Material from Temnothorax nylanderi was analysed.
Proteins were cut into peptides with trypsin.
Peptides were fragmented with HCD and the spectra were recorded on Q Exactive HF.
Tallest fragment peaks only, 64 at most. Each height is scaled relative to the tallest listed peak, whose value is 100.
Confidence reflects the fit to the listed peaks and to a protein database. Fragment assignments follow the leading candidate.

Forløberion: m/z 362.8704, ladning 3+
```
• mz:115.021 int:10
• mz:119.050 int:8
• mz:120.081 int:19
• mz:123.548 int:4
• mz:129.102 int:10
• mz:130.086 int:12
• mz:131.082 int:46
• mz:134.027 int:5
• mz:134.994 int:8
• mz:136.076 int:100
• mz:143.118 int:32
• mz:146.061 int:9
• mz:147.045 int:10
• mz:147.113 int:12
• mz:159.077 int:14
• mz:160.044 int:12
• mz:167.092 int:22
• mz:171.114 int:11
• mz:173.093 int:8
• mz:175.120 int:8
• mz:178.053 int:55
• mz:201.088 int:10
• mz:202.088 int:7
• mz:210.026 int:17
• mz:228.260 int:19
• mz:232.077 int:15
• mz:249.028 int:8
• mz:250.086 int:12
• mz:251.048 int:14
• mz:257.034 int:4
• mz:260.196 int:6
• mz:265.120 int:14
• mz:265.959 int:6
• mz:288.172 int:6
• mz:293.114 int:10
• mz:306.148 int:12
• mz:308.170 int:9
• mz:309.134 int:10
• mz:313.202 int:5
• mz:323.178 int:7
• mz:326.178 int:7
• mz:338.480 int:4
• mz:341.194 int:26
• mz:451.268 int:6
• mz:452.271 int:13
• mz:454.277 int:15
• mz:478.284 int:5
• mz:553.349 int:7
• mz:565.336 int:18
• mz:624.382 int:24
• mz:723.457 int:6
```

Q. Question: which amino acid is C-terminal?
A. Lysine [K].

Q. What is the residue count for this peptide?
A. A total of 9 residues.

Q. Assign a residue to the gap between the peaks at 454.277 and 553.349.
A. Peak-to-peak difference 99.072; matches valine (V), residue mass 99.068.

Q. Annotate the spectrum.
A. 147.113 is y1, 341.194 is y2, 454.277 is y3, 553.349 is y4, 624.382 is y5, 723.457 is y6, 293.114 is b2, 129.102 is y1-H2O, 130.086 is y1-NH3, 265.120 is a2, 136.076 is imm(Y)

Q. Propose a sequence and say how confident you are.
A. YEAVAVIH(cam)K (prob. 90%)

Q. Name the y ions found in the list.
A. y1, y2, y3, y4, y5 and y6.

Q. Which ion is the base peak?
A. The peak at m/z 136.076 is assigned to imm(Y), which represents the immonium ion of tyrosine.

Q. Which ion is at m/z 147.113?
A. m/z 147.113 corresponds to y1, i.e. the last residue (K), charge 1+.

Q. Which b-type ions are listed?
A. b2.